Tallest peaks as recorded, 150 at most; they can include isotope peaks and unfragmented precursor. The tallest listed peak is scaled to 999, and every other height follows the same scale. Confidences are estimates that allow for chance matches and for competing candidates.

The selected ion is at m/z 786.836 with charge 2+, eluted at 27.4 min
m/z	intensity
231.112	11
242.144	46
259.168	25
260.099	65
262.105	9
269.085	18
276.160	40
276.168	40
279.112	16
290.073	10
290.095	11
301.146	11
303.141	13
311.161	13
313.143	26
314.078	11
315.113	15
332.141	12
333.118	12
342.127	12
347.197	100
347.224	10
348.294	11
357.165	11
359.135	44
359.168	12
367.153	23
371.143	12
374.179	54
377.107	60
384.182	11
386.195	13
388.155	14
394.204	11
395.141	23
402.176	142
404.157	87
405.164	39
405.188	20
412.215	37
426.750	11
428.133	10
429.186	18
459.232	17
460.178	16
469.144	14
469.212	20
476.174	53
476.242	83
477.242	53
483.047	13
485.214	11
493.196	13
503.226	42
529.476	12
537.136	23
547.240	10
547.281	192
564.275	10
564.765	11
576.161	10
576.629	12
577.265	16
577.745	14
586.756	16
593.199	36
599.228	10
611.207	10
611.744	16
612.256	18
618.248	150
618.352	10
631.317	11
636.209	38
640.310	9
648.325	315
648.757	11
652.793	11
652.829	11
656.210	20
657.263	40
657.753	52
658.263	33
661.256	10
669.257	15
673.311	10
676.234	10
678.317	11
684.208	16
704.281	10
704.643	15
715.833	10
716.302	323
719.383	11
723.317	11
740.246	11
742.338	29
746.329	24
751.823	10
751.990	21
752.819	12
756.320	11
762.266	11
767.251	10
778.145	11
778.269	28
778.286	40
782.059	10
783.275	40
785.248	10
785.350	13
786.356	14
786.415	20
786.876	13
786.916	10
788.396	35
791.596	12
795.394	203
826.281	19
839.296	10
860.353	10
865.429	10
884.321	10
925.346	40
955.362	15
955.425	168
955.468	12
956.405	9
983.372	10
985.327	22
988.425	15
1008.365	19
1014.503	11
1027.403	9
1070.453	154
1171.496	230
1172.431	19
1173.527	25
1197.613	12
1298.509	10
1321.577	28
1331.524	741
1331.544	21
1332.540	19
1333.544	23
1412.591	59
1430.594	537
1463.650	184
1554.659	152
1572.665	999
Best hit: AAVC[Carbamidomethyl]TDC[Carbamidomethyl]FTAEATR [near certain]
Modified residues: carbamidomethylation on C4 and carbamidomethylation on C7
Theoretical neutral mass: 1571.6708 Da
Neutral mass: 1571.657 Da
Ion assignments: b3 (242.144) | y2 (276.168) | y3 (347.197) | int. C[Carbamidomethyl]TD (377.107) | b4 (402.176) | y8-H2O^2 (469.212) | y4 (476.242) | y4 isotope (477.242) | b5-H2O (485.214) | b5 (503.226) | int. C[Carbamidomethyl]TDC[Carbamidomethyl] (537.136) | y5 (547.281) | y10-NH3^2 (577.745) | b6 (618.248) | y6 (648.325) | y11-H2O^2 (657.263) | y11-NH3^2 (657.753) | b7 (778.286) | y7 (795.394) | b8 (925.346) | y8 (955.425) | y9 (1070.453) | y10 (1171.496) | y11 (1331.544) | y11 isotope (1332.540) | y11 2nd isotope (1333.544) | y12-H2O (1412.591) | y12 (1430.594) | precursor (1572.665)

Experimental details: Digested with trypsin.